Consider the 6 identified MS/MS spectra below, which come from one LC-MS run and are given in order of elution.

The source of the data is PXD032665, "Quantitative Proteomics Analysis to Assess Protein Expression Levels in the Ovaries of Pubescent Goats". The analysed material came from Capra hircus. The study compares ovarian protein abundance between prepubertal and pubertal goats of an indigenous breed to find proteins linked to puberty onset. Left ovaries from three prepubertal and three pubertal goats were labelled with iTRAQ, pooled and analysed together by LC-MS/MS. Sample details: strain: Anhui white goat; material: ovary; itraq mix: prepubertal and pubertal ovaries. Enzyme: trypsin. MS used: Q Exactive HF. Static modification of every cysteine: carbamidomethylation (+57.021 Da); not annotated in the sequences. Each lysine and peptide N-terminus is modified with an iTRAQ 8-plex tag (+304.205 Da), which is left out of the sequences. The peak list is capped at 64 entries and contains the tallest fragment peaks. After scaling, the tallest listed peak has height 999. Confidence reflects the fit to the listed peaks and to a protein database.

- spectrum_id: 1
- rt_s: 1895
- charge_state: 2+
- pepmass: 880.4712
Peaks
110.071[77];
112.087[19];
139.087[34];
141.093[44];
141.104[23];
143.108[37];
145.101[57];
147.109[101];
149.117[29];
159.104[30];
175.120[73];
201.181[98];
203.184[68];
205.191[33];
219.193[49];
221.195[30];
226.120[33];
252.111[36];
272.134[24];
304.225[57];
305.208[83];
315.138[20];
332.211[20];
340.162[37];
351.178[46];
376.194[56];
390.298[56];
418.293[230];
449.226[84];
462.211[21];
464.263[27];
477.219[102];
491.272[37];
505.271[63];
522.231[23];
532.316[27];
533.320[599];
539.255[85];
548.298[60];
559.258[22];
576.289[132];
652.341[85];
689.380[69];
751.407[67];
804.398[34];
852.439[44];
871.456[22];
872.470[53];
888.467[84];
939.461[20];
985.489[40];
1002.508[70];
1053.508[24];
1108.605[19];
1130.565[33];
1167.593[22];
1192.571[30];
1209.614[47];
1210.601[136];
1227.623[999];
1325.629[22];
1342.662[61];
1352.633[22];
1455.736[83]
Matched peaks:
m/z 1227.623: y10
m/z 533.320: b2
m/z 418.293: b1
m/z 1210.601: y10-NH3
m/z 576.289: internal PQNHV
m/z 477.219: internal PQNH
m/z 652.341: y5
m/z 539.255: y4
m/z 888.467: y7
m/z 110.071: immonium H
m/z 175.120: y1
m/z 1002.508: y8
m/z 751.407: y6
m/z 505.271: b6^2
m/z 1342.662: y11
m/z 390.298: a1
m/z 376.194: y3
m/z 872.470: b5
m/z 1209.614: y10-H2O
m/z 351.178: internal NHV
m/z 985.489: y8-NH3
m/z 340.162: internal PQN
m/z 252.111: internal NH
m/z 1130.565: y9
m/z 226.120: internal PQ
m/z 464.263: internal NHVL
m/z 272.134: y2-NH3
m/z 522.231: y4-NH3
m/z 871.456: p-H2O^2
m/z 1325.629: y11-NH3
m/z 1108.605: b7
m/z 112.087: immonium R-NH3
Possible peptides:
1. LDPQNHVLYSNR (99%)
Elemental formula: C70[13C]7H122N23[15N]O23; Neutral mass: 1758.928 Da

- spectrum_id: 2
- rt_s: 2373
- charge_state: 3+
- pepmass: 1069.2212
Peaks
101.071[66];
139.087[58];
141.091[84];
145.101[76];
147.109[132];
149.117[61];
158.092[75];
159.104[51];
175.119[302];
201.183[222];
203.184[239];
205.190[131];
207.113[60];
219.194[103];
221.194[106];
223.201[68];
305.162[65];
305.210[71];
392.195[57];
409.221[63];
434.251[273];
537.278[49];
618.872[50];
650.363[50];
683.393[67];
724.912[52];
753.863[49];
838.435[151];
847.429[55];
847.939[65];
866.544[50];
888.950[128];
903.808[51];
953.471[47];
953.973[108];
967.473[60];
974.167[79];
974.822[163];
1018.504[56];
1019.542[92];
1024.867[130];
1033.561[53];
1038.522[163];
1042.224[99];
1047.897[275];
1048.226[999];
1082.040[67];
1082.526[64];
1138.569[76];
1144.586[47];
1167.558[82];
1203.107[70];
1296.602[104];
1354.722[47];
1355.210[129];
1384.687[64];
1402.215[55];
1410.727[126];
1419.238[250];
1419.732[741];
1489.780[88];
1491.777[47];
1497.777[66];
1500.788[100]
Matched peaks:
m/z 175.119: y1
m/z 434.251: b1
m/z 1038.522: y9
m/z 838.435: y7
m/z 1296.602: y11
m/z 1167.558: y10
m/z 158.092: y1-NH3
m/z 305.210: whole tag
m/z 683.393: b6^2
m/z 101.071: immonium Q
m/z 847.939: y14^2 13C
m/z 305.162: y2-NH3
m/z 409.221: y3
m/z 967.473: y8
m/z 392.195: y3-NH3
m/z 847.429: y14^2
m/z 650.363: y5
m/z 618.872: b5^2
m/z 866.544: b2
m/z 537.278: y4
Possible peptides:
1. EKLQEEM[Oxidation]LQREEAESTLQSFR (99%)
Elemental formula: C122[13C]14H225N37[15N]2O47S; Neutral mass: 3204.642 Da

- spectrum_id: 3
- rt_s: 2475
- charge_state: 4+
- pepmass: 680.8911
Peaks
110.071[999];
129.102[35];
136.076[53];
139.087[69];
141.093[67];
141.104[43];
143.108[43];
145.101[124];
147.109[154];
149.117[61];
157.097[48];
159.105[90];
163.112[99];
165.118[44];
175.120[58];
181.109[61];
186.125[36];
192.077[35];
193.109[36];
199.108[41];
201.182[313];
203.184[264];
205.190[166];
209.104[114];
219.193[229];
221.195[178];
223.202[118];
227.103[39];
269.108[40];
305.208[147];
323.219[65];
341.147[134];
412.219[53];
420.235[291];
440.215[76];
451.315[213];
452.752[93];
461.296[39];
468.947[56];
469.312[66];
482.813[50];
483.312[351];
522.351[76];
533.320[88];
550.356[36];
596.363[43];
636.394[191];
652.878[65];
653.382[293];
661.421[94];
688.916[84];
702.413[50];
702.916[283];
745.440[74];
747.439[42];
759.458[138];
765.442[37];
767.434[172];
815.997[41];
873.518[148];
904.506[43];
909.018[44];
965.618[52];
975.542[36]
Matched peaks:
m/z 110.071: immonium H
m/z 483.312: b3^2
m/z 653.382: b6^2
m/z 420.235: b1
m/z 702.916: b7^2
m/z 451.315: y1
m/z 636.394: y3
m/z 767.434: y4
m/z 873.518: b10^2
m/z 305.208: whole tag
m/z 759.458: b8^2
m/z 341.147: internal PEN
m/z 209.104: internal AH
m/z 452.752: y5^2
m/z 533.320: b2
m/z 440.215: internal PENV
m/z 522.351: y2
m/z 181.109: internal AH-CO
m/z 965.618: b3
m/z 909.018: b11^2
m/z 596.363: b5^2
m/z 199.108: internal PE-CO
m/z 815.997: b9^2
m/z 269.108: internal HM
m/z 227.103: internal PE
m/z 975.542: y6
Possible peptides:
1. DLKPENVLLDAHMNAK (99%)
Elemental formula: C99[13C]21H202N31[15N]3O34S; Neutral mass: 2719.535 Da

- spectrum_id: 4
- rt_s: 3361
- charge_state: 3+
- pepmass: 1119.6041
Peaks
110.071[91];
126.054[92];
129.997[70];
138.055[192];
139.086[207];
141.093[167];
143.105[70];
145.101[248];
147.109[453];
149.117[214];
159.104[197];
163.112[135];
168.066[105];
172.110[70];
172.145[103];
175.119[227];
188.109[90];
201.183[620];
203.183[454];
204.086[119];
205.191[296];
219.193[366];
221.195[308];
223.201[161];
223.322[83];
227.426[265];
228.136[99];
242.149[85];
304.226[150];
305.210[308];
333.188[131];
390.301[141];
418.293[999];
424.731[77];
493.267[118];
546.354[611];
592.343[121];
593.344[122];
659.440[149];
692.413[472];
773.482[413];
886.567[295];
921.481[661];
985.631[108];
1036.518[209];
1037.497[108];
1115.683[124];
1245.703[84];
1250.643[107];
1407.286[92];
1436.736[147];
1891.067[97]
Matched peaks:
m/z 418.293: b1
m/z 921.481: y9
m/z 546.354: b2
m/z 692.413: y6
m/z 773.482: b4
m/z 886.567: b5
m/z 175.119: y1
m/z 1036.518: y10
m/z 659.440: b3
m/z 390.301: a1
m/z 333.188: y3
m/z 593.344: y5
m/z 985.631: b6
m/z 1250.643: y12
m/z 228.136: internal LN
m/z 242.149: internal QL
m/z 1245.703: b8
Possible peptides:
1. LQLNIVEMKDENATLDGGDVLFTGR (99%)
Elemental formula: C132[13C]14H242N38[15N]2O47S; Neutral mass: 3355.790 Da

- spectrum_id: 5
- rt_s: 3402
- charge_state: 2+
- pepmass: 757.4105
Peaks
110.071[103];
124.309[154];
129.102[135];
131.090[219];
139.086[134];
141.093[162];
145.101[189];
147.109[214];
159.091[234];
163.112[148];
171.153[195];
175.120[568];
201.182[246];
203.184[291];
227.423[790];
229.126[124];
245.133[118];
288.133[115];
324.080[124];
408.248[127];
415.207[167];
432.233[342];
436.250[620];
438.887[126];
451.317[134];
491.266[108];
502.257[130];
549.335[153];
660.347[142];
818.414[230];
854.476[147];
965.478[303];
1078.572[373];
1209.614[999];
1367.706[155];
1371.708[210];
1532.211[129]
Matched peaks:
m/z 436.250: b1
m/z 175.120: y1
m/z 1078.572: y9
m/z 432.233: y3
m/z 965.478: y8
m/z 159.091: immonium W
m/z 818.414: y7
m/z 415.207: y3-NH3
m/z 549.335: b2
m/z 854.476: b5
m/z 660.347: y5
m/z 229.126: y2-NH3
Possible peptides:
1. MLFSAVEWAR (99%)
Elemental formula: C63[13C]7H108N17[15N]O17S; Neutral mass: 1512.806 Da

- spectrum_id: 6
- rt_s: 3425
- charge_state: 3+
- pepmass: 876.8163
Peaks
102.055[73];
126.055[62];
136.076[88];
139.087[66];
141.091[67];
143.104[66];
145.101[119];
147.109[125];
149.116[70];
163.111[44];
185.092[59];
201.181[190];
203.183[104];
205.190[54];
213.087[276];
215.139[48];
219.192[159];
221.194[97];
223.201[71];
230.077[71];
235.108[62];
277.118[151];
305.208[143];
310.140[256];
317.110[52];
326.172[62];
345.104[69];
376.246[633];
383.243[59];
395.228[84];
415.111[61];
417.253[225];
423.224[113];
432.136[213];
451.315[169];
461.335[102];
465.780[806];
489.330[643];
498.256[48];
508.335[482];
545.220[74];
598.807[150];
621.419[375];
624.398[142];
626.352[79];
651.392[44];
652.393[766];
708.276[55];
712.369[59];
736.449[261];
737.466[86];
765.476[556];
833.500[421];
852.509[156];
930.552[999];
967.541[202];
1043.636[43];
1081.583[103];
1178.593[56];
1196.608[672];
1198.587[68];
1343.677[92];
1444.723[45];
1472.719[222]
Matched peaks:
m/z 930.552: y6
m/z 465.780: y6^2
m/z 652.393: b3
m/z 1196.608: b8
m/z 489.330: b2
m/z 376.246: b1
m/z 765.476: b4
m/z 508.335: y2
m/z 833.500: y5
m/z 621.419: y3
m/z 213.087: internal PD
m/z 736.449: y4
m/z 310.140: internal PPD
m/z 417.253: y5^2
m/z 1472.719: b10
m/z 432.136: internal SDND
m/z 967.541: b6
m/z 451.315: y1
m/z 852.509: b5
m/z 277.118: internal FE
m/z 624.398: a3
m/z 423.224: internal LPPD
m/z 1081.583: b7
m/z 461.335: a2
m/z 1343.677: b9
m/z 136.076: immonium Y
m/z 102.055: immonium E
m/z 230.077: internal DN
m/z 345.104: internal DND
m/z 326.172: internal PDI
m/z 185.092: internal PD-CO
m/z 1178.593: b8-H2O
m/z 317.110: internal SDN
m/z 1444.723: a10
m/z 1043.636: y7
Possible peptides:
1. ALYLSDNDFEILPPDIGK (99%)
Elemental formula: C107[13C]14H190N26[15N]2O36; Neutral mass: 2627.427 Da